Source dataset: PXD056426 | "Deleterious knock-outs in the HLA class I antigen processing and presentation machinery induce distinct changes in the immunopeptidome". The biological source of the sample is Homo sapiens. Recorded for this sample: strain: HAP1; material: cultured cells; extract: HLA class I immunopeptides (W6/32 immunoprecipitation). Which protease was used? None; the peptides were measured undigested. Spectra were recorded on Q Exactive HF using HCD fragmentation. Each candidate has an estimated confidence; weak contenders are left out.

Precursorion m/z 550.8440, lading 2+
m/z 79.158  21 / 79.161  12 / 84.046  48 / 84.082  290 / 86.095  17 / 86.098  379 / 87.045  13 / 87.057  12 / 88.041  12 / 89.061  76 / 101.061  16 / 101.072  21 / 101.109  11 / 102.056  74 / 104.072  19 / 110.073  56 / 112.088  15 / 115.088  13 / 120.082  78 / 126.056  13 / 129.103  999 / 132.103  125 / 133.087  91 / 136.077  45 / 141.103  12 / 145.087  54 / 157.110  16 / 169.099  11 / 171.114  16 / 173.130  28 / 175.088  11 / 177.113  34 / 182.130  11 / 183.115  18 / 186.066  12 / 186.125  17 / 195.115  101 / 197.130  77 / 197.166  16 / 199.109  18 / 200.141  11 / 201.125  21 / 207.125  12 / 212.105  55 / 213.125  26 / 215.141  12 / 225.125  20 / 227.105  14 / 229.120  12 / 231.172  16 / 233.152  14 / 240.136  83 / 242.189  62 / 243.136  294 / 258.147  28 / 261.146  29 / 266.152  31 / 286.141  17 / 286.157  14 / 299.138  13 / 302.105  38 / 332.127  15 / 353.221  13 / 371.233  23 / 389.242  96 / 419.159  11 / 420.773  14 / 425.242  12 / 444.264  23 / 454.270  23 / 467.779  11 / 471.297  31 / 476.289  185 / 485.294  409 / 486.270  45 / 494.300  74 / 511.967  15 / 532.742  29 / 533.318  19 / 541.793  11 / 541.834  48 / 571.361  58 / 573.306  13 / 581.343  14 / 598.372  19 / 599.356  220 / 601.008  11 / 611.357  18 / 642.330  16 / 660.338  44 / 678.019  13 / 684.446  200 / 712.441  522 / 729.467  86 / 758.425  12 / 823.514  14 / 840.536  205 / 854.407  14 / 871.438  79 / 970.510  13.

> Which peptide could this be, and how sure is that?
REISLLKEL (confidence 0.99)

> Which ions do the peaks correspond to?
imm E-H2O 84.046
imm K-NH3 84.082
imm L/I 86.098
imm K 101.109
imm E 102.056
imm R-NH3 112.088
y1 132.103
internal-IS-CO 173.130
internal-IS-H2O 183.115
internal-IS 201.125
internal-KE-H2O 240.136
internal-LK 242.189
y2-H2O 243.136
internal-KE 258.147
y2 261.146
b2 286.157
y3-H2O 371.233
y3 389.242
b7(2+) 420.773
b8-H2O(2+) 476.289
b8(2+) 485.294
b4 486.270
parent-H2O(2+) 541.834
a5 571.361
b5-H2O 581.343
b5 599.356
a6 684.446
b6 712.441
b7-NH3 823.514
b7 840.536

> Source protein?
Cyclin-dependent kinase 2 (CDK2, P24941), residues 50 to 58; number of other genes with the same peptide: 2.

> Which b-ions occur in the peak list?
b2, b4, b5, b6, b7 and b8.

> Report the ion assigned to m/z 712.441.
That peak, m/z 712.441, is b6: the first 6 residues (REISLL), charge 1+.